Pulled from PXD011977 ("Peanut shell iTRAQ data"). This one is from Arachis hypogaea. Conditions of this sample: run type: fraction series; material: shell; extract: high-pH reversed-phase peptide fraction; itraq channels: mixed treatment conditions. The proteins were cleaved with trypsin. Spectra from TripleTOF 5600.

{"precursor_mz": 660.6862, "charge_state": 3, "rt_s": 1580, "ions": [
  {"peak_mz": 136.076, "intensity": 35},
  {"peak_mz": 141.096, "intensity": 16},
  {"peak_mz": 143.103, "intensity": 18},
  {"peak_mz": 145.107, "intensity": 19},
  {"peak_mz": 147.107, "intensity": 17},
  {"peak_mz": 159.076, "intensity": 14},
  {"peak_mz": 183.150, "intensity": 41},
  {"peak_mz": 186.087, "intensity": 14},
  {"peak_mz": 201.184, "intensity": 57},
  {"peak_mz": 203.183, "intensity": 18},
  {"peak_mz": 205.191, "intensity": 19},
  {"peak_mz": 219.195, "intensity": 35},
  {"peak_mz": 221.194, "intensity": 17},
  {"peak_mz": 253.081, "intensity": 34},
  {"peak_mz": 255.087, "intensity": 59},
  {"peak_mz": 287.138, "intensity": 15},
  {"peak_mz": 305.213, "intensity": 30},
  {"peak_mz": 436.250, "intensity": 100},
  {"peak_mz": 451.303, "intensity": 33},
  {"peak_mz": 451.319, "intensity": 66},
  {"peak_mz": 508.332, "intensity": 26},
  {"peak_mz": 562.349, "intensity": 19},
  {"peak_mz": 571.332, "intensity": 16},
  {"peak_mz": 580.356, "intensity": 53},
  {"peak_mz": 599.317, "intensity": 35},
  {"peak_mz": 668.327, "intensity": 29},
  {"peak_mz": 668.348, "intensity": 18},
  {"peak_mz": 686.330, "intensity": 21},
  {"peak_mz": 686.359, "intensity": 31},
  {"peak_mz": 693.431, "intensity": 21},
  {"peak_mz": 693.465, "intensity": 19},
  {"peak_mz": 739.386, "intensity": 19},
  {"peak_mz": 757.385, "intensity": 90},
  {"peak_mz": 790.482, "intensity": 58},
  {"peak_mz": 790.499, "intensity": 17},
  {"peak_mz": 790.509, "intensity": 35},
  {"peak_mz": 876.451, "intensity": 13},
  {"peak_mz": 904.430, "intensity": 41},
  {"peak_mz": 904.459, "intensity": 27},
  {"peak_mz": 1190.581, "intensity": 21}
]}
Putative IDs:
  [+304.2054]-MYSAFTGQPLEK[+304.2054] [0.99]
Mods: an iTRAQ 8-plex tag on the N-terminus and an iTRAQ 8-plex tag on K12
Matched intensity: 49%
Cleavages seen: 9 of 11
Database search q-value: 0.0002
Precursor neutral mass: 1979.037 Da
Stretches of unproven order: T6-Q8
Ions assigned:
ion	m/z
y1+	451.319
y2+	580.356
y3+	693.431
y4+	790.499
b1+	436.250
b2+	599.317
b3+	686.359
b4+	757.385
b5+	904.459
b8+	1190.581
y2-H2O+	562.349
b3-H2O+	668.348
b4-H2O+	739.386
a2+	571.332
int(SA)	159.076
int(GQ)	186.087
imm(Y)	136.076
whole tag	305.213